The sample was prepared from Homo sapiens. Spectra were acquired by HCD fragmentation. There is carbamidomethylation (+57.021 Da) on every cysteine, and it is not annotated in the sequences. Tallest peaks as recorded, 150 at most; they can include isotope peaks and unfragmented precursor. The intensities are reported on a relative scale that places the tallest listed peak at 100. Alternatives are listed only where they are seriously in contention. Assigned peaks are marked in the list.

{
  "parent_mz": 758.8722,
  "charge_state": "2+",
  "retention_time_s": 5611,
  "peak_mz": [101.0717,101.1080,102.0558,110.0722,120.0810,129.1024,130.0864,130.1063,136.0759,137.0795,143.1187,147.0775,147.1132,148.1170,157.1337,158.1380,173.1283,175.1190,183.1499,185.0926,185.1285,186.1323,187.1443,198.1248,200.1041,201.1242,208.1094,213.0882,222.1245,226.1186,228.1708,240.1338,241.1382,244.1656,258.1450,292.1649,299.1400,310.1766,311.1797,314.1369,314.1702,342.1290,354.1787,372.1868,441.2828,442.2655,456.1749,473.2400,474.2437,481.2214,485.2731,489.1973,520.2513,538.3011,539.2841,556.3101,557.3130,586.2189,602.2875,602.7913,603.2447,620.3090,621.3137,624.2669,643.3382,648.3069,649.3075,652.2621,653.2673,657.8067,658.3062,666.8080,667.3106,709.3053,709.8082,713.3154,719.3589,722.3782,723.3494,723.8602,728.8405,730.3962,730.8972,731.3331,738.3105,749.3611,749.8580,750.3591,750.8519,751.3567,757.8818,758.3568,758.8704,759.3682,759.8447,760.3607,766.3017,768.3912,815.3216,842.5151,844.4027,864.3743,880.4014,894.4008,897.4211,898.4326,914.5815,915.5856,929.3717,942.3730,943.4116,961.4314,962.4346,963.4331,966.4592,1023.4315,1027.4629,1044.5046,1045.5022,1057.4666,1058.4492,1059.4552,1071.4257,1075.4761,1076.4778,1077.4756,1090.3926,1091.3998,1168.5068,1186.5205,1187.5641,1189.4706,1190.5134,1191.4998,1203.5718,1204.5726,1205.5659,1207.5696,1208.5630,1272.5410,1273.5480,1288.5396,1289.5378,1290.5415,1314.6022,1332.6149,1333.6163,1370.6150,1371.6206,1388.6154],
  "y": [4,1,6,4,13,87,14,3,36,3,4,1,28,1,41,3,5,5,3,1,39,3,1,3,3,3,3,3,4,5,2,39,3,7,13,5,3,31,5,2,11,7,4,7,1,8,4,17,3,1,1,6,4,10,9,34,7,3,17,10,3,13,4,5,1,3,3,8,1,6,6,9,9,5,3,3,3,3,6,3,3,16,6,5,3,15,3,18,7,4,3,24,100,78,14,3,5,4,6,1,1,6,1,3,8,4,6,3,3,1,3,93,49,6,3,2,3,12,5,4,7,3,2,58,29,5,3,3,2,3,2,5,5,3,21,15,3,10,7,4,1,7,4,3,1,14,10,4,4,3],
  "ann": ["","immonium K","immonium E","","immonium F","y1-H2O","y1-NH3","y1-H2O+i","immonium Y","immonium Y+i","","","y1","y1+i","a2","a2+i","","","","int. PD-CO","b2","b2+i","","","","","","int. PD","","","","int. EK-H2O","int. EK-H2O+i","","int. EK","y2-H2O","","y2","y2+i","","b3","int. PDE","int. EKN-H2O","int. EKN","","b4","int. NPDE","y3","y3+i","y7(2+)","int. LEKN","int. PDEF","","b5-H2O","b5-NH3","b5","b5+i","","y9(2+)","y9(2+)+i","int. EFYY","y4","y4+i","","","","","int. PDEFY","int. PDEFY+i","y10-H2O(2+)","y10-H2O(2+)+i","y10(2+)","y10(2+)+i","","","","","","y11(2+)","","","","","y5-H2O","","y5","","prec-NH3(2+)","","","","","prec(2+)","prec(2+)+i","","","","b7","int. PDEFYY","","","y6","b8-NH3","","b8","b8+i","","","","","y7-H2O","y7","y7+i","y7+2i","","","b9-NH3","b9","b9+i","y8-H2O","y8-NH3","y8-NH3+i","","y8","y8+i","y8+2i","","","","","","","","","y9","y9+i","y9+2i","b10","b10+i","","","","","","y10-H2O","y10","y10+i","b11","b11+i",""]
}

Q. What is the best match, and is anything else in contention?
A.
#1 ALEKNPDEFYYK (0.99)

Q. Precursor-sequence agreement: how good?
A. m/z (calc) = 758.8696; error = +3.5 ppm.